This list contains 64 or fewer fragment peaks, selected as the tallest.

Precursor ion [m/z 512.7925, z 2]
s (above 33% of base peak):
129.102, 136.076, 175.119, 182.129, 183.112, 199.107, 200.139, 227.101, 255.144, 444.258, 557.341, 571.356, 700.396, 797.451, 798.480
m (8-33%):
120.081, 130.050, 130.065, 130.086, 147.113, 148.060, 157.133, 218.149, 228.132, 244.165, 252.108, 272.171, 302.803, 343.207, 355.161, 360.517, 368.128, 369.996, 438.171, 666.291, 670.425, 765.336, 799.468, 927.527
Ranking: {"PEQLITAPR": 0.99}
Modifications: none | Monoisotopic mass: 1023.5713 Da | Precursor error: -0.8 ppm | Intensity explained: 36% | Bond coverage: 8 of 8 | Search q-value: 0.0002 | Precursor neutral mass: 1023.570 Da | Cleavage: one end was not made by the enzyme
Ion assignments:
175.119  y1 +R
272.171  y2 +P
343.207  y3 +A
444.258  y4 +T
557.341  y5 +I
670.425  y6 +L
798.480  y7 +Q
927.527  y8 +E
227.101  b2 +PE
355.161  b3 +Q
255.144  y2-NH3
199.107  a2

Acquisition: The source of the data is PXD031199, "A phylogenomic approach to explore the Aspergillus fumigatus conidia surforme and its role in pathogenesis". Conditions of this sample: material: conidial surface peptides (trypsin shaving); medium: potato dextrose agar. Digestion protease: trypsin. Acquisition was done on Q Exactive HF.